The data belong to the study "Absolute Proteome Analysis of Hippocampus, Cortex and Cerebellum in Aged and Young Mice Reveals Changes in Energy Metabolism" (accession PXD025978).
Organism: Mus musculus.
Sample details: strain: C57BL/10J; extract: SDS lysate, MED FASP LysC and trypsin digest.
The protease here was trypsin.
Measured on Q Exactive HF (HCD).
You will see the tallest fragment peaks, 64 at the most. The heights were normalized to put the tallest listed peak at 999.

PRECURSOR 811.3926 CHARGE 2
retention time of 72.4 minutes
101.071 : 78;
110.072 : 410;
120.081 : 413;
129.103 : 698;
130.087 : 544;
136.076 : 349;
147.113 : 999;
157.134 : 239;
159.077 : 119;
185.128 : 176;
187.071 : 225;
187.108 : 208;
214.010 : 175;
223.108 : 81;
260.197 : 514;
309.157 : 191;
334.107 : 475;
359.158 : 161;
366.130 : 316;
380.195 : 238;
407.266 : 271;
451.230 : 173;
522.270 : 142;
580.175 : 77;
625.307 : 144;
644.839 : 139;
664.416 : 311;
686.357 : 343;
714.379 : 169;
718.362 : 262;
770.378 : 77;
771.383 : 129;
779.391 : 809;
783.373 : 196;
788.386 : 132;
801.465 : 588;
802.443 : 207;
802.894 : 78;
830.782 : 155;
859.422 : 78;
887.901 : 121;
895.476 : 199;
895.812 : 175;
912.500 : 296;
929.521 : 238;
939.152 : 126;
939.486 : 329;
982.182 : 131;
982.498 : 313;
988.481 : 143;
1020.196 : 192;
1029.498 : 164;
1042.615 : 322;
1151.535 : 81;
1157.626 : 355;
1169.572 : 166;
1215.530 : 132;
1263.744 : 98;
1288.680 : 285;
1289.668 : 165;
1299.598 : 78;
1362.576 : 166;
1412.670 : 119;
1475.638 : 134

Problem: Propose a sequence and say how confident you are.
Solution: GEM(+15.99)MDLQHGSLFLK (prob. 99%)

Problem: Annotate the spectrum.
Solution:
mz,ion
147.11,y1
260.20,y2
407.27,y3
801.47,y7
929.52,y8
1042.62,y9
1157.63,y10
1288.68,y11
644.84,y11^2
718.36,y12^2
187.07,b2
334.11,b3
580.18,b5
1215.53,b11
1362.58,b12
129.10,y1-H2O
130.09,y1-NH3
912.50,y8-NH3
686.36,y12-CH4SO^2
159.08,a2
779.39,p-CH4SO^2
101.07,imm Q
110.07,imm H
120.08,imm F

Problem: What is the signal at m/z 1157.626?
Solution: m/z 1157.626 is labelled y10, which refers to the last 10 residues (DLQHGSLFLK), charge 1+.

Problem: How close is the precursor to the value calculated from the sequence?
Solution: Error in ppm: +4.1 (calculated m/z 811.3893).

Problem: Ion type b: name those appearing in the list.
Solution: b2, b3, b5, b11 and b12.

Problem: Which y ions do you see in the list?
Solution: y1, y2, y3, y7, y8, y9, y10, y11 and y12.